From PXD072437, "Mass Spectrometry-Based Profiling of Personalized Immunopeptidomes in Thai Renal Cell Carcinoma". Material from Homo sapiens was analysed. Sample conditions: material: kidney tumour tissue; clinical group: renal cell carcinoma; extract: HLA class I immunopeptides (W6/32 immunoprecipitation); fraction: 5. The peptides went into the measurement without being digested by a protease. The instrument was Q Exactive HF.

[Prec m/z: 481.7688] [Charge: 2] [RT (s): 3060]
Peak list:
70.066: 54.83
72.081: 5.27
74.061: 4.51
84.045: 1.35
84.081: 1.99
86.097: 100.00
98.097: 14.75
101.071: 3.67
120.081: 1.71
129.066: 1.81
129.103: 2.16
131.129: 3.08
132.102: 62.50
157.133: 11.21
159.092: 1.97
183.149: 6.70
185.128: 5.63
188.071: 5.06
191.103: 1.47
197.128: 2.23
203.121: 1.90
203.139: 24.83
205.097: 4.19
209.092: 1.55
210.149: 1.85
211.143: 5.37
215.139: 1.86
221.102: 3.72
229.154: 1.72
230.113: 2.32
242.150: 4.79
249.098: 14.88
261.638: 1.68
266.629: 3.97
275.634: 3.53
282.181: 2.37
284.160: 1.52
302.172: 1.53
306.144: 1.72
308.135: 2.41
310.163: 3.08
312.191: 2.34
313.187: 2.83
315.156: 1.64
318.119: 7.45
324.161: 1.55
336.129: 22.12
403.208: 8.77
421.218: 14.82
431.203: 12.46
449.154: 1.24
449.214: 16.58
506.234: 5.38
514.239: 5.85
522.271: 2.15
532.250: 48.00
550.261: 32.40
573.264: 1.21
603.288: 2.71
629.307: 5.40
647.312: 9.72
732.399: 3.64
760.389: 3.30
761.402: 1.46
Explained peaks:
86.097	imm L/I
132.102	y1
70.066	imm P
532.250	b5-18
550.261	b5
203.139	y2
336.129	b3
449.214	b4
249.098	b2
421.218	a4
431.203	b4-18
647.312	b6
318.119	b3-18
183.149	internal-PL-28
185.128	y2-18
629.307	b6-18
211.143	internal-PL
74.061	imm T
266.629	b5-18^2
221.102	a2
101.071	imm Q
275.634	b5^2
308.135	a3
282.181	internal-PLA
312.191	internal-ITP
197.128	internal-IT-18
215.139	internal-IT
315.156	b6-18^2
324.161	b6^2
302.172	internal-SIT
284.160	internal-SIT-18
84.045	a1
Suggested sequence: (-17.03)-QHSITPLAL
Confidence in the match: very high
Could also be: none found
Mods: cyclisation to pyroglutamate on the N-terminus; Chemical formula: C44H71N11O13; Precursor error: -0.2 ppm; Share of listed intensity explained: 81%; Cleavages seen: 7 of 8; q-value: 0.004; Residues whose order the peaks leave open: Q1-H2